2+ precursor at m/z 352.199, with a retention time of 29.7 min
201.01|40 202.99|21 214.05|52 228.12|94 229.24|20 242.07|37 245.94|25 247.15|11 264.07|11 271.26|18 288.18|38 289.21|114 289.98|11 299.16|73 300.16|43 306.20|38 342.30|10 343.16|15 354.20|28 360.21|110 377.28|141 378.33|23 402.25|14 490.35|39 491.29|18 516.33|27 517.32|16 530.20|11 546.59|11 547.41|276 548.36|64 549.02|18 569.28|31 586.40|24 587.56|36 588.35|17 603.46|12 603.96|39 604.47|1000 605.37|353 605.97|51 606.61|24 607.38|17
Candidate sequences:
  VGGLAMR, probability 99%
PTMs: none
Precursor neutral mass: 702.383 Da
Residues whose order the peaks leave open: M6-R7
Marked peaks: 604.47 = y6 | 605.37 = y6 M+1 | 547.41 = y5 | 377.28 = y3 | 289.21 = y2-NH3 | 360.21 = y3-NH3 | 548.36 = y5 M+1 | 490.35 = y4 | 288.18 = y2-H2O | 306.20 = y2 | 586.40 = y6-H2O | 378.33 = y3 M+1

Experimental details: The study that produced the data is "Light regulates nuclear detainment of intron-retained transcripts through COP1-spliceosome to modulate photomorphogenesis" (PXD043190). Organism of origin: Arabidopsis thaliana. Experimental condition: genotype: DCS4 overexpression (Flag tag); treatment: immunoprecipitation bait DCS4 (Flag tag). Digestion enzyme: trypsin. MS instrument: Orbitrap Fusion | fragmentation: HCD. Expect fragment mass errors of up to 0.5 m/z.